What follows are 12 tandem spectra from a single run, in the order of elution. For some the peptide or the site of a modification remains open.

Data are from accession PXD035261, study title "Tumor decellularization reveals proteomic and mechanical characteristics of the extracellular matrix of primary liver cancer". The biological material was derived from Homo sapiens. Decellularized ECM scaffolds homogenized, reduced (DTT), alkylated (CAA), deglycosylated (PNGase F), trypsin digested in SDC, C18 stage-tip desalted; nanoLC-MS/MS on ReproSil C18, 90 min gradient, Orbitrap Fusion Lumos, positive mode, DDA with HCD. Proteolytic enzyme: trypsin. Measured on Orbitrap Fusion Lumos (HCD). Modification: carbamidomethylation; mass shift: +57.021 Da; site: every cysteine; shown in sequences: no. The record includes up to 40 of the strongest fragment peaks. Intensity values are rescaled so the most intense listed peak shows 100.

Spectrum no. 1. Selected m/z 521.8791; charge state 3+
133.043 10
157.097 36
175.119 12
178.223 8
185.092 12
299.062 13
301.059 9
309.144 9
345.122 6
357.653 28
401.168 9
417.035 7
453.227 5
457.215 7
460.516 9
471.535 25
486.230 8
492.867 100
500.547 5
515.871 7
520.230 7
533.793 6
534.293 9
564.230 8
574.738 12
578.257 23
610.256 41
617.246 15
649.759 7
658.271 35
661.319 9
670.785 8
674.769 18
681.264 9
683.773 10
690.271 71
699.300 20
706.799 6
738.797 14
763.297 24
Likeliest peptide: SPCANRN[Deamidated]GSCM[Oxidation]HR
Certainty: 0.95
Chemical formula: C57H94N24O22S3
Residues the ladder does not order: N5-N7, G8-H12
Assignments: imm(C(cam)) = 133.043, a(2) = 157.097, y(1) = 175.119, b(2) = 185.092, b(3) = 345.122, b(7)²⁺ = 401.168, internal ANRN[Deamidated] = 457.215, y(11)³⁺ = 460.516, y(12)³⁺ = 492.867, p-CH4SO³⁺ = 500.547, p-H2O³⁺ = 515.871, y(9)²⁺ = 574.738, y(10)-CH4SO²⁺ = 578.257, y(10)²⁺ = 610.256, y(11)-CH4SO²⁺ = 658.271, y(11)-H2O²⁺ = 681.264, y(11)²⁺ = 690.271, y(6)-CH4SO = 699.300, y(12)-CH4SO²⁺ = 706.799, y(12)²⁺ = 738.797, y(6) = 763.297

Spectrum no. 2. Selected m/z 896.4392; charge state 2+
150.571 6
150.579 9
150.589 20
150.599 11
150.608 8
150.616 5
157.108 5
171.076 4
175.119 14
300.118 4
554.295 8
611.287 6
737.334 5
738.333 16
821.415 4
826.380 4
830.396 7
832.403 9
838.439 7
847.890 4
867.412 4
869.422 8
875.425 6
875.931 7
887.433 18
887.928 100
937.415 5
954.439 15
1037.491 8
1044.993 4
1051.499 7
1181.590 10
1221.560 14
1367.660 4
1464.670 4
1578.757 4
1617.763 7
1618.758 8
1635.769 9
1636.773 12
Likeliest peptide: RGPNGEAGSAGPP[Oxidation]GP[Oxidation]P[Oxidation]GLR
Certainty: 0.70
Assignments: y(1)-H2O = 157.108, internal P[Oxidation]G = 171.076, y(1) = 175.119, y(5)-NH3 = 554.295, b(6) = 611.287, y(8)-NH3 = 821.415, b(9) = 826.380, y(8) = 838.439, p-H2O²⁺ = 887.433, p-NH3²⁺ = 887.928, b(11)-NH3 = 937.415, b(11) = 954.439, b(12) = 1051.499, y(13) = 1181.590, b(14) = 1221.560, y(15) = 1367.660, y(16)-NH3 = 1464.670, y(17) = 1578.757, b(18) = 1617.763, y(18)-NH3 = 1618.758, y(18) = 1635.769, y(18) M+1 = 1636.773

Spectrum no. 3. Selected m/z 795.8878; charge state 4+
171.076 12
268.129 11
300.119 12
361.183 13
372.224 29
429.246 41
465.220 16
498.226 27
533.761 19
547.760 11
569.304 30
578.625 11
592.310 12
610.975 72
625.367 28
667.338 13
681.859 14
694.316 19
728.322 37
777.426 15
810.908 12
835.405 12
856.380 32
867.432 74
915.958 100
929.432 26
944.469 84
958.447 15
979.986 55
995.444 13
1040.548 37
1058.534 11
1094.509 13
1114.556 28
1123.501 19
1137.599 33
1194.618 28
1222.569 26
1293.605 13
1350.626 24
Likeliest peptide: GAP[Oxidation]GEKGEGGPP[Oxidation]GVAGPP[Oxidation]GGSGPAGPP[Oxidation]GPQGVKGER
Certainty: 0.30
Assignments: internal P[Oxidation]G = 171.076, internal GPP[Oxidation] = 268.129, internal P[Oxidation]GE = 300.119, y(3) = 361.183, y(11)²⁺ = 569.304, y(19)³⁺ = 578.625, y(20)³⁺ = 610.975, y(14)²⁺ = 681.859, y(18)²⁺ = 810.908, b(10) = 856.380, y(19)²⁺ = 867.432, y(20)²⁺ = 915.958, y(21)²⁺ = 944.469, b(23)²⁺ = 958.447, y(22)²⁺ = 979.986, y(10) = 1040.548, y(25)²⁺ = 1114.556, b(13) = 1123.501, y(11) = 1137.599, y(12) = 1194.618, b(14) = 1222.569, b(15) = 1293.605, b(16) = 1350.626

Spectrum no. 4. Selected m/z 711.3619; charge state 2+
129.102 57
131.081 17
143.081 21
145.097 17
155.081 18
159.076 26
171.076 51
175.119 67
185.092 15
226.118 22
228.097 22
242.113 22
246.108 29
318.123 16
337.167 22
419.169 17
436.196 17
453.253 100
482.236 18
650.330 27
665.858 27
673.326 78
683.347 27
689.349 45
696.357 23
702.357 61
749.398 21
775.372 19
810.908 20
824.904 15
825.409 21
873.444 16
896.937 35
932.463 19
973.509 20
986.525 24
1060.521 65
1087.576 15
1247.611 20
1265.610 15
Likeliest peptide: SASVGDRVTITCR
Certainty: 0.99
Chemical formula: C56H100N20O21S
Residues the ladder does not order: S1-A2, V4-D6
Assignments: a(2) = 131.081, b(2) = 159.076, y(1) = 175.119, b(3)-H2O = 228.097, b(3) = 246.108, y(2)-NH3 = 318.123, b(7)²⁺ = 337.167, y(3)-NH3 = 419.169, y(3) = 436.196, y(7)²⁺ = 453.253, y(5) = 650.330, b(7) = 673.326, p-H2O²⁺ = 702.357, y(6) = 749.398, b(9) = 873.444, b(10) = 986.525, y(9)-NH3 = 1060.521, b(11) = 1087.576, b(12) = 1247.611

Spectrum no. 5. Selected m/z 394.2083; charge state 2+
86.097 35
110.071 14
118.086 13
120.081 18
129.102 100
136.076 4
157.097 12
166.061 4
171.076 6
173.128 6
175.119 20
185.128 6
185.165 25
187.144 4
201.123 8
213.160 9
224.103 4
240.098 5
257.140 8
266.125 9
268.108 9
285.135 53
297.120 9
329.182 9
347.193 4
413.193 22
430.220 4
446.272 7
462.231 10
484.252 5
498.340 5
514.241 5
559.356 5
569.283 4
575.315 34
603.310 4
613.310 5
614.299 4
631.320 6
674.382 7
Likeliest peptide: GVFHQTV
Certainty: 0.98
Chemical formula: C36H54N10O10
Residues the ladder does not order: G1-V2
Assignments: imm(H) = 110.071, y(1) = 118.086, imm(F) = 120.081, a(2) = 129.102, b(2) = 157.097, y(2)-H2O = 201.123, y(3)-H2O = 329.182, y(3) = 347.193, internal FHQ = 413.193, y(4) = 484.252, internal FHQT = 514.241, b(5) = 569.283, y(5)-H2O = 613.310, y(5)-NH3 = 614.299, y(5) = 631.320

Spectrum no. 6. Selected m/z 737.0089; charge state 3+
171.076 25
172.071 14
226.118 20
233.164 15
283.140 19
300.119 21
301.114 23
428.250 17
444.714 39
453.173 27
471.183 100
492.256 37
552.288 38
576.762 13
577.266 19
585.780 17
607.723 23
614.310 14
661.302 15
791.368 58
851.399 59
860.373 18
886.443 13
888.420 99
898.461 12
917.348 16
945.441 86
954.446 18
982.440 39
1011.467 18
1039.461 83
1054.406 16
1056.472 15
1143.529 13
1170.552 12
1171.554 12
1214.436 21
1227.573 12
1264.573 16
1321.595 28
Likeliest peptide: RGPP[Oxidation]GAP[Oxidation]GEMGPQGPP[Oxidation]GEP[Oxidation]GFR
Certainty: 0.35
Assignments: internal P[Oxidation]G = 171.076, internal PQ = 226.118, internal GPQ = 283.140, internal P[Oxidation]GE = 300.119, y(8)²⁺ = 444.714, y(4) = 492.256, b(6) = 552.288, y(11)-NH3²⁺ = 577.266, y(11)²⁺ = 585.780, b(14)²⁺ = 661.302, y(7) = 791.368, b(9) = 851.399, y(8) = 888.420, y(9) = 945.441, a(10) = 954.446, b(10) = 982.440, a(11) = 1011.467, b(11) = 1039.461, y(10)-NH3 = 1056.472, y(11) = 1170.552, y(11) M+1 = 1171.554, y(12) = 1227.573, b(13) = 1264.573, b(14) = 1321.595

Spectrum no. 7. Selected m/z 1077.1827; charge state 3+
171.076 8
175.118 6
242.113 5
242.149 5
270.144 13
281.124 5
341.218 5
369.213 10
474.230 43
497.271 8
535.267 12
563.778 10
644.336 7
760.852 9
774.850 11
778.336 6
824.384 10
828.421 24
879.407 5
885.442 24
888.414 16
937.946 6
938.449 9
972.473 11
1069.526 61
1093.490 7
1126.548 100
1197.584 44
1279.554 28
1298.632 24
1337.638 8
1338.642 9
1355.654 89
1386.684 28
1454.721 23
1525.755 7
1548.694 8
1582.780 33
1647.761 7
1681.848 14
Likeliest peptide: GPSGP[Oxidation]P[Oxidation]GPDGNKGEP[Oxidation]GVVGAVGTAGPSGPSGLP[Oxidation]GER
Certainty: 0.35
Close rivals: GPSGPP[Oxidation]GP[Oxidation]DGNKGEP[Oxidation]GVVGAVGTAGPSGPSGLP[Oxidation]GER [0.35]
Same sequence; the site is what is uncertain.
Assignments for the first candidate: internal GP[Oxidation] = 171.076, y(1) = 175.118, b(3) = 242.113, internal P[Oxidation]GV = 270.144, b(4)-H2O = 281.124, internal P[Oxidation]GVV = 369.213, y(4) = 474.230, internal P[Oxidation]GVVGA = 497.271, y(11)²⁺ = 535.267, y(12)²⁺ = 563.778, y(6) = 644.336, b(17)²⁺ = 774.850, b(18)²⁺ = 824.384, y(8) = 828.421, b(20)-H2O²⁺ = 879.407, y(9) = 885.442, b(20)²⁺ = 888.414, b(21)²⁺ = 937.946, b(21)²⁺ M+1 = 938.449, y(10) = 972.473, y(11) = 1069.526, b(12) = 1093.490, y(12) = 1126.548, y(13) = 1197.584, b(14) = 1279.554, y(14) = 1298.632, y(15)-H2O = 1337.638, y(15)-H2O M+1 = 1338.642, y(15) = 1355.654, y(16) = 1454.721, y(17) = 1525.755, b(17) = 1548.694, y(18) = 1582.780, b(18) = 1647.761, y(19) = 1681.848

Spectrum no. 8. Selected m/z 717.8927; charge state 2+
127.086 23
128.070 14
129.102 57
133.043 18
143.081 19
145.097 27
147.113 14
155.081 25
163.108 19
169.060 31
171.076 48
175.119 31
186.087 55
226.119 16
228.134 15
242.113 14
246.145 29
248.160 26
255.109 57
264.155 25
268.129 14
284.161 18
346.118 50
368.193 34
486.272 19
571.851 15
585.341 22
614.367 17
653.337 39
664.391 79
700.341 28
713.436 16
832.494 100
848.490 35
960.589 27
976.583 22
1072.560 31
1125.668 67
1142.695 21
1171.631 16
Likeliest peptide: unidentified

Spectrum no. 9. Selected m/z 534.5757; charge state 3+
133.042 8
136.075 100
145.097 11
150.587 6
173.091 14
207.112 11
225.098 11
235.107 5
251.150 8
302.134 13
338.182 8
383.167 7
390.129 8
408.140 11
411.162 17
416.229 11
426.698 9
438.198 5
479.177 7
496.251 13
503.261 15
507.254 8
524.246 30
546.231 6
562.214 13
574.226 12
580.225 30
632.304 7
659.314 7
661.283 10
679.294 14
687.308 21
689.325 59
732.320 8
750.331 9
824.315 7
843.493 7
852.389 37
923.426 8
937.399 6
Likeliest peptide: TAEYDVAYGESHLF
Certainty: 0.99
Chemical formula: C73H100N16O25
Residues the ladder does not order: T1-A2, Y4-D5, H12-F14
Assignments: imm(Y) = 136.075, a(2) = 145.097, b(2) = 173.091, internal AY-CO = 207.112, internal SH = 225.098, internal AY = 235.107, internal HL = 251.150, b(3) = 302.134, internal SHL = 338.182, internal EYD-H2O = 390.129, internal EYD = 408.140, internal GESH = 411.162, y(3) = 416.229, y(7)²⁺ = 426.698, internal AEYD = 479.177, y(4) = 503.261, b(5)-H2O = 562.214, b(5) = 580.225, y(5) = 632.304, b(6)-H2O = 661.283, b(6) = 679.294, y(6) = 689.325, b(7)-H2O = 732.320, b(7) = 750.331, y(7) = 852.389, y(8) = 923.426

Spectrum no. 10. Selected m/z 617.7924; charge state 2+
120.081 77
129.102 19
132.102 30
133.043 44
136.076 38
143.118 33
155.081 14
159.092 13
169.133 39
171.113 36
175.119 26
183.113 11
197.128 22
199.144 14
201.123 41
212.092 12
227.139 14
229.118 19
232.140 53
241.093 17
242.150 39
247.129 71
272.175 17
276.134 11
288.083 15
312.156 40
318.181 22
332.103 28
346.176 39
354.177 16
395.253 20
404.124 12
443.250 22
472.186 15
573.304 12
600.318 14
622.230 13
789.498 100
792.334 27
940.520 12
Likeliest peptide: AVAFQDCPVDL
Certainty: 0.99
Chemical formula: C54H83N13O18S
Residues the ladder does not order: A1-V2, F4-C7, P8-V9
Assignments: imm(F) = 120.081, y(1) = 132.102, imm(C(cam)) = 133.043, a(2) = 143.118, b(2) = 171.113, y(2)-H2O = 229.118, b(3) = 242.150, y(2) = 247.129, internal PVD = 312.156, internal VAF = 318.181, internal QDC = 404.124, y(4) = 443.250, internal DCPV = 472.186, b(7) = 792.334

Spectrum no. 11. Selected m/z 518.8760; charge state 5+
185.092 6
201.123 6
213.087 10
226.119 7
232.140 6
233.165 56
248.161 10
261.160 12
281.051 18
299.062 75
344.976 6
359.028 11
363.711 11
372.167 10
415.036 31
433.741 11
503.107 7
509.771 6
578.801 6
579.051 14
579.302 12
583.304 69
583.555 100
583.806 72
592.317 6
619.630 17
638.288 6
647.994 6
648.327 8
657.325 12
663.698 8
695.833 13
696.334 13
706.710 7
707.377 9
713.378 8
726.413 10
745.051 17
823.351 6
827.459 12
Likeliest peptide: FLPDEGKLQHLENELTHDIITK
Certainty: 0.90
Chemical formula: C116H184N30O37
Residues the ladder does not order: F1-L2, G6-H10, L11-E12, N13-L15, H17-I20, T21-K22
Assignments: internal PD-CO = 185.092, internal PD = 213.087, a(2) = 233.165, y(2) = 248.161, b(2) = 261.160, y(6)²⁺ = 363.711, b(10)²⁺ = 583.304, y(10)-NH3²⁺ = 583.806, y(10)²⁺ = 592.317, y(11)-NH3²⁺ = 648.327, y(17)³⁺ = 663.698, y(18)³⁺ = 706.710, y(12)²⁺ = 713.378, y(6) = 726.413, y(19)³⁺ = 745.051, y(7) = 827.459

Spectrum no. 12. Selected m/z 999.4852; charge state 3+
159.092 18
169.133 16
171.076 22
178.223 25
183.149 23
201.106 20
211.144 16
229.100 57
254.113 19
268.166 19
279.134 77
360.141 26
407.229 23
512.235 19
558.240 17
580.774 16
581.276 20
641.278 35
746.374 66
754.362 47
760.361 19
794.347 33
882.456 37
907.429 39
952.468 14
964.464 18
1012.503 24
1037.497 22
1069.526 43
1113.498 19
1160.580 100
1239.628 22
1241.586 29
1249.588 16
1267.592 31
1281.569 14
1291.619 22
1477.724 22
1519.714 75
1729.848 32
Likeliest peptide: NDKSYWLSTTAPLPMMPVAEDEIKPY
Certainty: 0.90
Chemical formula: C136H206N30O42S2
Residues the ladder does not order: N1-W6, S8-A11, P12-L13, P14-M15, P17-V18, A19-I23, P25-Y26
Assignments: imm(W) = 159.092, b(3)-NH3²⁺ = 171.076, internal PL-CO = 183.149, internal PM-CO = 201.106, internal PL = 211.144, internal PM = 229.100, internal PVA = 268.166, y(2) = 279.134, internal PMM = 360.141, y(3) = 407.229, internal PVAED = 512.235, internal PVAEDE = 641.278, y(6)-H2O = 746.374, y(13)²⁺ = 760.361, b(6) = 794.347, b(7) = 907.429, y(8) = 964.464, y(10) = 1160.580, b(11)-H2O = 1249.588, b(11) = 1267.592, y(11) = 1291.619, b(13) = 1477.724, y(13) = 1519.714, y(15) = 1729.848